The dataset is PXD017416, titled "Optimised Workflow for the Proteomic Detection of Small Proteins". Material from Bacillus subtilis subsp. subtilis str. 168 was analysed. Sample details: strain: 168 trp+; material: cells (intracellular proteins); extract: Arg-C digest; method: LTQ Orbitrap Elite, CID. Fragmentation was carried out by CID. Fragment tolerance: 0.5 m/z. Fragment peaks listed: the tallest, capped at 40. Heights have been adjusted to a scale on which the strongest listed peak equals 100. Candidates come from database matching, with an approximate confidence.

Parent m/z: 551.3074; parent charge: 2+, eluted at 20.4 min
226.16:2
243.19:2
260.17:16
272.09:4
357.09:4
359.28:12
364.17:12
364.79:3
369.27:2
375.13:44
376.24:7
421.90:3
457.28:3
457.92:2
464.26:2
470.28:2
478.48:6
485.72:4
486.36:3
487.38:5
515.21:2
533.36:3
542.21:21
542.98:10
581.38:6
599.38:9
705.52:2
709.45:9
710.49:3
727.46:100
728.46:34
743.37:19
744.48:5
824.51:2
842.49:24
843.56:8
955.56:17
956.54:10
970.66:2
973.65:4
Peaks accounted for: 260.17 b2+ or y2+ | 357.09 b3-H2O+ | 359.28 y3+ | 364.17 y6++ | 375.13 b3+ | 376.24 b3+ iso1 | 457.28 y4-NH3+ | 485.72 y8++ | 542.21 p-H2O++ | 709.45 y6-H2O+ | 727.46 y6+ | 728.46 y6+ iso1 | 743.37 b6+ | 744.48 b6+ iso1 | 842.49 y7+ | 843.56 y7+ iso1 | 955.56 b8+ | 956.54 b8+ iso1 | 970.66 y8+
Candidate: MKDPRDVLK
Certainty: 0.99
Also possible: none close
Theoretical neutral mass: 1100.6012 Da
Mass error: -0.9 ppm
Share of listed intensity explained: 82%
Bond coverage: 5 of 8
Protein match: Large ribosomal subunit protein uL23 (rplW, P42924)
Residues: 1-9
Observed mass: 1100.600 Da